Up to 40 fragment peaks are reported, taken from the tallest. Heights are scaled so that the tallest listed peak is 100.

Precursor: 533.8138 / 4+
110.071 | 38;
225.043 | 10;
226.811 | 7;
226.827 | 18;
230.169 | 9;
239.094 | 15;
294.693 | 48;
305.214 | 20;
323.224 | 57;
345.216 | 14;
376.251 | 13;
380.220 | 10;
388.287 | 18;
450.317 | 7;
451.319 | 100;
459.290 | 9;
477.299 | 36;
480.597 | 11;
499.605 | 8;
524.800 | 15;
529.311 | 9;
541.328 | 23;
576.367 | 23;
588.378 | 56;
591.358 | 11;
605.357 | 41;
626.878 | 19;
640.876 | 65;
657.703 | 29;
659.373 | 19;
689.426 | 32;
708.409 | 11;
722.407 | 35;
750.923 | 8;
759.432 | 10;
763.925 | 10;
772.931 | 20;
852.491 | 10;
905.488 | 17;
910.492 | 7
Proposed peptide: [TMTpro]-HLEIRVMPYTHK[TMTpro]
Confidence: 0.90
Elemental formula: C85[13C]14H160N22[15N]4O23S
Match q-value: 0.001
Residues the ladder does not order: H1-R5, V6-P8
Fragment matches: H immonium 110.07, y2++ 294.69, intact tag 305.21, y3++ 345.22, y1 451.32, b5++ 477.30, precursor-H2O++++ 529.31, y2 588.38, b8++ 640.88, y8-H2O++ 659.37, y3 689.43, b9++ 722.41, b10-H2O++ 763.93, b10++ 772.93, y4 852.49

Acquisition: Cleavage enzyme: trypsin. MS instrument: Orbitrap Fusion Lumos.